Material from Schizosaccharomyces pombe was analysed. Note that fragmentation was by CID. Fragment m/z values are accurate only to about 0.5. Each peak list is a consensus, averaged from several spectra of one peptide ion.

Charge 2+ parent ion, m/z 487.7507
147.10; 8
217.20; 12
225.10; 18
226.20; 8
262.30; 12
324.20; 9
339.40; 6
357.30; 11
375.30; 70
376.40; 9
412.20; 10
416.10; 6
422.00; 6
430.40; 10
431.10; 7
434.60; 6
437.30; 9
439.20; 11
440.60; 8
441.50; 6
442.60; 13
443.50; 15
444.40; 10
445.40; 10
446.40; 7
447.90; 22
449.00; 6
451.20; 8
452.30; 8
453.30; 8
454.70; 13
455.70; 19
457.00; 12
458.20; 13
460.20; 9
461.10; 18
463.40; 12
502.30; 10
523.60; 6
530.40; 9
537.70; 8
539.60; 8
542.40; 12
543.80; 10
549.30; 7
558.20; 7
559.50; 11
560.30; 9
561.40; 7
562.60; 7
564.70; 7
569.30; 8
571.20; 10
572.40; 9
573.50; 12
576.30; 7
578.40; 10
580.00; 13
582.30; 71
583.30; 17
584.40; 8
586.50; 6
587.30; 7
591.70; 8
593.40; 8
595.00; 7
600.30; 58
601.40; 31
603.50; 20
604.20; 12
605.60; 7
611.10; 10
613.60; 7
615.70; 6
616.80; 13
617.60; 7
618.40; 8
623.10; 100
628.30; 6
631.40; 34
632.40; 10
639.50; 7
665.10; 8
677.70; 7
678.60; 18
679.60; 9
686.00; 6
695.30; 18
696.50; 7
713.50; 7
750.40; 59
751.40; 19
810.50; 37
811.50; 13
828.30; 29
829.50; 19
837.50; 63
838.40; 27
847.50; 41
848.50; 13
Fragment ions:
- y1+ +K, 147.10
- y2+ +D, 262.30
- y3+ +L, 375.30
- y5+ +ID, 603.50
- y6+ +F, 750.40
- y7+ +S, 837.50
- b2+ +HS, 225.10
- b5+ +FID, 600.30
- b6+ +L, 713.50
- b5-H2O+, 582.30
- y3+ M+1, 376.40
- b5-H2O+ M+1, 583.30
- y6+ M+1, 751.40
- y7+ M+1, 838.40
Proposed peptides:
- HSFIDLDK: confident, 98%
Elemental formula: C44H67N11O14; Backbone bonds with an ion: 6 of 7